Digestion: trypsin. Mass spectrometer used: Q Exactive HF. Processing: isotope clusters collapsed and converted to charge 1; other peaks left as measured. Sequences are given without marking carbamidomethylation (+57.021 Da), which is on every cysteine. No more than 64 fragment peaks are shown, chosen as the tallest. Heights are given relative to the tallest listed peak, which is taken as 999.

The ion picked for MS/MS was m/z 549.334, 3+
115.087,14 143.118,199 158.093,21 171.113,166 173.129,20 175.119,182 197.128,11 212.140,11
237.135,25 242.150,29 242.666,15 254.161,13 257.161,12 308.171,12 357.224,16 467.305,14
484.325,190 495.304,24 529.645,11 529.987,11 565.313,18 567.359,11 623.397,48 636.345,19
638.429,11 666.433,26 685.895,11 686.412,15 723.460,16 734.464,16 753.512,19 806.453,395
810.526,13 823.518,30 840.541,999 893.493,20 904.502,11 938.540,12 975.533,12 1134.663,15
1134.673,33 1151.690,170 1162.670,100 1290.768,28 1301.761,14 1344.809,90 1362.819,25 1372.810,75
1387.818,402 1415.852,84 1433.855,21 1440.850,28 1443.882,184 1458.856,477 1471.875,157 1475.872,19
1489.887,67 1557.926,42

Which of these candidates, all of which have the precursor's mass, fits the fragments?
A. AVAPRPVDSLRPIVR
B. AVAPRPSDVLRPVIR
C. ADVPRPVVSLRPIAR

Option A. In terms of matched b and y ions, the counts are 15 for A, 12 for B and 3 for C.

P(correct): 99%
Matched peaks:
ion	m/z
a2	143.118
y1-NH3	158.093
b2	171.113
y1	175.119
internal PV	197.128
b3	242.150
y4 2+	242.666
internal PR	254.161
y2-NH3	257.161
internal SLR	357.224
y4	484.325
b5	495.304
internal PRPVD	565.313
y5-NH3	623.397
y6	753.512
b8	806.453
y7-NH3	823.518
y7	840.541
b9	893.493
y8-NH3	938.540
y10-NH3	1134.663
a11	1134.673
y10	1151.690
b11	1162.670
y11-NH3	1290.768
a13	1344.809
b13	1372.810
y12-NH3	1387.818
a14	1443.882
y13-NH3	1458.856
b14	1471.875
y13	1475.872
y14-NH3	1557.926